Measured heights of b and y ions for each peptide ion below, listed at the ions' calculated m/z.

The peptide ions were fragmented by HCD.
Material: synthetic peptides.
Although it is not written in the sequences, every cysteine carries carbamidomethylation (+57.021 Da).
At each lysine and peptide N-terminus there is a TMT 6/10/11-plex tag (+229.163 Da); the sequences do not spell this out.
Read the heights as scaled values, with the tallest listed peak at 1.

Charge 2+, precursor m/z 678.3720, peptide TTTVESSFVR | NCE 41
175.119;1.000[y1] 274.187;0.090[y2] 331.218;0.250[b1]
421.256;0.060[y3] 508.288;0.090[y4] 533.313;0.470[b3]
595.320;0.430[y5] 632.382;0.440[b4] 724.362;0.120[y6]
761.424;0.400[b5] 823.431;0.110[y7] 848.456;0.260[b6]
924.479;0.140[y8] 935.488;0.270[b7] 1025.526;0.190[y9]
1082.557;0.100[b8]

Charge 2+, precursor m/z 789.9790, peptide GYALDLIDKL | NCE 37
287.192;0.240[b1] 450.255;0.350[b2] 473.295;0.020[y6++]
489.360;1.000[y2] 521.292;0.400[b3] 604.387;0.250[y3]
634.376;0.200[b4] 717.471;0.170[y4] 724.432;0.150[b9++]
749.403;0.920[b5] 830.555;0.340[y5] 862.487;0.300[b6]
945.582;0.140[y6] 975.571;0.160[b7] 1058.666;0.090[y7]
1090.598;0.400[b8] 1129.703;0.080[y8] 1292.766;0.050[y9]

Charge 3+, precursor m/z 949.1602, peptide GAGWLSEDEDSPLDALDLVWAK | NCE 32
376.276;0.480[y1] 447.313;0.590[y2] 601.330;0.160[b4]
633.392;1.000[y3] 714.414;0.320[b5] 732.461;0.260[y4]
801.446;0.100[b6] 845.545;0.090[y5] 930.488;0.140[b7]
960.572;0.170[y6] 1045.515;0.150[b8] 1073.656;0.060[y7]
1144.693;0.040[y8] 1174.558;0.070[b9] 1289.585;0.220[b10]
1376.617;0.480[b11]

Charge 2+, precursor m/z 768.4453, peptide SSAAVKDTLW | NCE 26
317.202;0.060[b1] 404.234;0.040[b2] 475.271;0.060[b3]
501.821;0.100[b6++] 546.308;0.070[b4] 559.335;0.790[b7++]
609.858;0.300[b8++] 645.377;0.080[b5] 666.400;1.000[b9++]
891.514;0.080[y5] 990.582;0.040[y6] 1061.619;0.050[y7]
1132.656;0.030[y8] 1219.688;0.050[y9]

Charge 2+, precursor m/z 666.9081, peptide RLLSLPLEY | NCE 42
182.081;0.300[y1] 311.124;0.020[y2] 350.239;0.400[b4++]
386.271;0.170[b1] 406.781;0.390[b5++] 455.308;1.000[b6++]
499.355;0.060[b2] 511.850;0.250[b7++] 521.261;0.060[y4]
576.371;0.110[b8++] 612.439;0.120[b3] 699.471;0.540[b4]
812.556;0.690[b5] 909.608;0.070[b6] 1022.692;0.090[b7]
1151.735;0.050[b8]

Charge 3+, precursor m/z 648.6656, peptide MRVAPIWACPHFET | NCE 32
259.160;0.026[b2++] 344.212;0.065[b4++] 392.739;0.039[b5++]
396.177;0.052[y3] 449.281;0.104[b6++] 533.235;0.039[y4]
542.320;0.195[b7++] 577.839;0.390[b8++] 630.288;0.104[y5]
657.854;1.000[b9++] 687.417;0.026[b4] 706.381;0.039[b10++]
774.910;0.273[b11++] 790.319;0.013[y6] 861.356;0.026[y7]
897.554;0.039[b6] 1047.435;0.026[y8] 1154.671;0.013[b8]
1314.701;0.026[b9]

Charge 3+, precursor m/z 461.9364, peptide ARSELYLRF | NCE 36
166.086;0.310[y1] 229.158;0.300[b2++] 301.207;0.130[b1]
322.187;0.140[y2] 337.195;0.500[b4++] 393.737;0.420[b5++]
435.271;0.330[y3] 475.269;1.000[b6++] 531.811;0.380[b7++]
542.301;0.100[y8++] 598.335;0.960[y4] 711.419;0.510[y5]
786.467;0.150[b5] 840.461;0.090[y6] 927.493;0.280[y7]
949.530;0.190[b6]